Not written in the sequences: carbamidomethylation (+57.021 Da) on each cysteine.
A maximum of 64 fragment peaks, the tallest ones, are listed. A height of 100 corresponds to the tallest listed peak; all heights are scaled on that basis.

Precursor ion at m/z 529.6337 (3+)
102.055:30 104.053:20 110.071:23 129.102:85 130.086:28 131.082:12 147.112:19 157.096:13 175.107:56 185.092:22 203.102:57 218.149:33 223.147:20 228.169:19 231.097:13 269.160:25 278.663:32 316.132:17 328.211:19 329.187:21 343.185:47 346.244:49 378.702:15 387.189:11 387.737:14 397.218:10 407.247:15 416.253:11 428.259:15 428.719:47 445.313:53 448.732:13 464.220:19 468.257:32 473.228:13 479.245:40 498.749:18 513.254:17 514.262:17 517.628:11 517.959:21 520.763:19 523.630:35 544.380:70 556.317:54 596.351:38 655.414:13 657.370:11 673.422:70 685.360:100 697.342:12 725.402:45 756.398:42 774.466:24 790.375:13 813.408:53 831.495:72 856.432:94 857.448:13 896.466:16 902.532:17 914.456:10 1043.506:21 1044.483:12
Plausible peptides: {"TGRIQEAGTEVVKAK": 0.99}
Formula: C67H119N21O23
Calculated monoisotopic mass: 1585.8788 Da
Precursor error: +0.3 ppm
Explained intensity: 64%
Protein match: Malate dehydrogenase, mitochondrial (MDH2, P40926)
Location: 227-241
Species: Homo sapiens
Observed mass: 1585.879 Da
Peak identities: 147.112 (y1), 218.149 (y2), 346.244 (y3), 445.313 (y4), 544.380 (y5), 673.422 (y6), 774.466 (y7), 387.737 (y7++), 831.495 (y8), 416.253 (y8++), 902.532 (y9), 428.259 (b4), 556.317 (b5), 278.663 (b5++), 685.360 (b6), 343.185 (b6++), 756.398 (b7), 378.702 (b7++), 813.408 (b8), 914.456 (b9), 1043.506 (b10), 129.102 (y1-H2O), 130.086 (y1-NH3), 655.414 (y6-H2O), 328.211 (y6-H2O++), 407.247 (y8-H2O++), 896.466 (b9-H2O), 448.732 (b9-H2O++), 513.254 (b10-H2O++), 131.082 (a2), 657.370 (a6), 523.630 (precursor-H2O+++), 203.102 (internal TE-CO), 228.169 (internal VK), 231.097 (internal TE), 387.189 (internal GTEV), 102.055 (immonium E)

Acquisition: Sample from Homo sapiens. Fragmentation by HCD.